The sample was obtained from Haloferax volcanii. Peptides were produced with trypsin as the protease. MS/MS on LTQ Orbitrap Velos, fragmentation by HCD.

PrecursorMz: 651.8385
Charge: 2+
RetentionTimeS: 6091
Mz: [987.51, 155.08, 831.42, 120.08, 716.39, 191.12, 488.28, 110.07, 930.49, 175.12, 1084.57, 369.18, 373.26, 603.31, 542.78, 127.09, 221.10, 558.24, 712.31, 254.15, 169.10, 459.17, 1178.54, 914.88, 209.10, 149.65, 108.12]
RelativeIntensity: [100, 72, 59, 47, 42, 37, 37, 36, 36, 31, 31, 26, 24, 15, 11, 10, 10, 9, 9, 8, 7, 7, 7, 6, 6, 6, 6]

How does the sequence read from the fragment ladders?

The precursor ion at m/z 651.8385 carries charge 2+, so its neutral mass is 1301.662 Da.

y series, C-terminal residue first, counted from water plus a proton (19.018):
y1 175.12: +156.10 = R
y3 373.26: +198.14 = a gap consistent with V + V
y4 488.28: +115.02 = D
y5 603.31: +115.03 = D
y6 716.39: +113.08 = L/I
y7 831.42: +115.03 = D
y8 930.49: +99.07 = V
y9 987.51: +57.02 = G
y10 1084.57: +97.06 = P
Last y ion to MH+: 218.10 = a mass that would fit A + F

From these steps alone: [gap 218.10]PGVDLDD[gap 198.14]R. Leu and Ile weigh the same, so both are written L.

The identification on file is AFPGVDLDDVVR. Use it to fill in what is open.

AF accounts for the 218.10 gap (calc. 218.106).
VV accounts for the 198.14 gap (calc. 198.137).
Its calculated mass is 1301.662 Da, and the precursor gives 1301.662.

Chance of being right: 99%
Interpreted peaks: 175.12 is y1; 373.26 is y3; 488.28 is y4; 603.31 is y5; 716.39 is y6; 831.42 is y7; 930.49 is y8; 987.51 is y9; 1084.57 is y10; 542.78 is y10^2; 191.12 is a2; 127.09 is internal PG-28; 155.08 is internal PG; 254.15 is internal PGV; 369.18 is internal PGVD; 459.17 is internal DLDD; 120.08 is immonium F